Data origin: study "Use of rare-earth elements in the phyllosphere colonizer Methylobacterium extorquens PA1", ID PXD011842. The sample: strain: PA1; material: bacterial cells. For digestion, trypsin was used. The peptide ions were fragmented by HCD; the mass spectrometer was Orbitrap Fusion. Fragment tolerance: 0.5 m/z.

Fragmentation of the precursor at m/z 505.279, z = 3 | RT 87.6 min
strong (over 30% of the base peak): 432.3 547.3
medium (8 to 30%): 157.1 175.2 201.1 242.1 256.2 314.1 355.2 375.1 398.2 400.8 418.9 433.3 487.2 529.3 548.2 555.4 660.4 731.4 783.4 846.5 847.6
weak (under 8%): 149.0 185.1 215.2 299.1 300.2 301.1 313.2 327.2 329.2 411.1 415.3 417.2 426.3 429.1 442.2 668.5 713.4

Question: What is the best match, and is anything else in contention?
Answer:
* AGILAELDAIDGTVR	99%

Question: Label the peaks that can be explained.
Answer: 157.1 -> y1-H2O, 175.2 -> y1, 242.1 -> b3, 256.2 -> y2-H2O, 327.2 -> a4, 355.2 -> b4, 418.9 -> b9-H2O++, 426.3 -> b5, 432.3 -> y4, 433.3 -> y4 iso1, 529.3 -> y5-H2O, 547.3 -> y5, 548.2 -> y5 iso1, 555.4 -> b6, 660.4 -> y6, 668.5 -> b7, 731.4 -> y7, 783.4 -> b8, 846.5 -> y8, 847.6 -> y8 iso1

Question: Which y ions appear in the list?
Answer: y1, y4, y5, y6, y7 and y8.

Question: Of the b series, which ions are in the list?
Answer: b3, b4, b5, b6, b7 and b8.